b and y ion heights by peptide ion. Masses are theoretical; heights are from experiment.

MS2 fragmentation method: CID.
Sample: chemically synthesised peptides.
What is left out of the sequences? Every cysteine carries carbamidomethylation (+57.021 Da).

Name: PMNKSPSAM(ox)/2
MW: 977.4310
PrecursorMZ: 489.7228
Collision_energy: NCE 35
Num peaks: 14
166.05 34 y1
229.10 7 b2
237.09 12 y2
324.12 5 y3
343.14 7 b3
407.20 12 b8²⁺
421.18 100 y4
441.20 2 y8²⁺
471.24 27 b4
558.27 39 b5
655.32 2 b6
742.36 12 b7
750.35 7 y7
813.39 61 b8

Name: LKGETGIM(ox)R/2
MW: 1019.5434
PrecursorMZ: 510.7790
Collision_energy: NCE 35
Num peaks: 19
175.12 3 y1
242.19 16 b2
265.15 1 b5²⁺
299.21 2 b3
322.15 2 y2
361.68 2 y6²⁺
390.19 2 y7²⁺
423.72 4 b8²⁺
428.25 7 b4
435.24 2 y3
454.24 27 y8²⁺
492.26 59 y4
529.30 5 b5
586.32 2 b6
593.31 16 y5
699.40 4 b7
722.35 5 y6
779.37 100 y7
846.44 4 b8

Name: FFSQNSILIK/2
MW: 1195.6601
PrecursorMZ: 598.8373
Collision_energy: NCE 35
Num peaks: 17
260.20 4 y2
295.14 21 b2
373.28 9 y3
382.18 3 b3
451.77 8 y8²⁺
486.36 3 y4
510.23 2 b4
525.30 7 y9²⁺
573.40 6 y5
624.28 2 b5
687.44 12 y6
815.50 8 y7
824.39 3 b7
902.53 100 y8
937.48 4 b8
1049.60 3 y9
1050.56 12 b9

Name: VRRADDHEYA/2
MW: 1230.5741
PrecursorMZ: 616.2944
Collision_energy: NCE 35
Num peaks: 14
253.12 2 y2
357.19 4 b6²⁺
382.16 5 y3
412.28 11 b3
425.72 7 b7²⁺
483.32 2 b4
488.71 2 y8²⁺
490.24 16 b8²⁺
519.22 80 y4
566.76 10 y9²⁺
571.77 19 b9²⁺
598.34 54 b5
634.25 14 y5
713.37 100 b6

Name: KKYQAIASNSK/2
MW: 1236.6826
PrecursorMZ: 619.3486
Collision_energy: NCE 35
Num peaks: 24
234.14 3 y2
257.20 7 b2
310.17 2 y6²⁺
348.19 6 y3
402.24 4 b7²⁺
409.72 2 y8²⁺
420.26 10 b3
435.22 23 y4
445.76 1 b8²⁺
491.25 5 y9²⁺
502.78 1 b9²⁺
506.26 31 y5
546.30 15 b10²⁺
548.32 7 b4
555.30 100 y10²⁺
690.38 14 y7
732.44 17 b6
803.48 14 b7
818.44 13 y8
890.51 5 b8
981.50 63 y9
1004.55 5 b9
1091.58 9 b10
1109.59 15 y10

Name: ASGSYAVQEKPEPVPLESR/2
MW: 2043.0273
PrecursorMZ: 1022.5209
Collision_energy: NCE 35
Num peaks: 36
391.19 2 y3
466.19 2 b5
504.28 1 y4
512.28 2 y9²⁺
537.23 5 b6
559.78 3 b11²⁺
576.32 4 y10²⁺
601.33 54 y5
624.30 1 b12²⁺
636.30 5 b7
700.40 3 y6
704.88 1 y12²⁺
722.36 1 b14²⁺
754.41 5 y13²⁺
764.36 4 b8
789.93 5 y14²⁺
797.45 100 y7
827.43 2 b16²⁺
871.46 4 y15²⁺
891.95 3 b17²⁺
893.40 14 b9
914.98 5 y16²⁺
926.49 5 y8
935.47 3 b18²⁺
943.49 11 y17²⁺
987.00 12 y18²⁺
1118.55 2 b11
1151.64 48 y10
1247.59 16 b12
1280.68 21 y11
1408.74 22 y12
1443.71 22 b14
1507.81 9 y13
1578.85 5 y14
1782.89 11 b17
1869.92 3 b18

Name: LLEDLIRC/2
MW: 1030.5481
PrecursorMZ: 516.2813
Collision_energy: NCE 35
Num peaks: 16
179.05 9 y1
227.18 99 b2
335.15 36 y2
338.68 2 y5²⁺
356.22 10 b3
403.20 19 y6²⁺
448.23 32 y3
459.74 11 y7²⁺
471.24 40 b4
561.32 11 y4
584.33 27 b5
676.34 22 y5
697.41 46 b6
805.39 100 y6
853.51 22 b7
918.47 4 y7

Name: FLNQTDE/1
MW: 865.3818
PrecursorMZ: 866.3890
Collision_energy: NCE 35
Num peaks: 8
261.16 3 b2
364.14 4 y3
375.20 16 b3
492.19 18 y4
503.26 49 b4
604.31 79 b5
606.24 49 y5
719.34 100 b6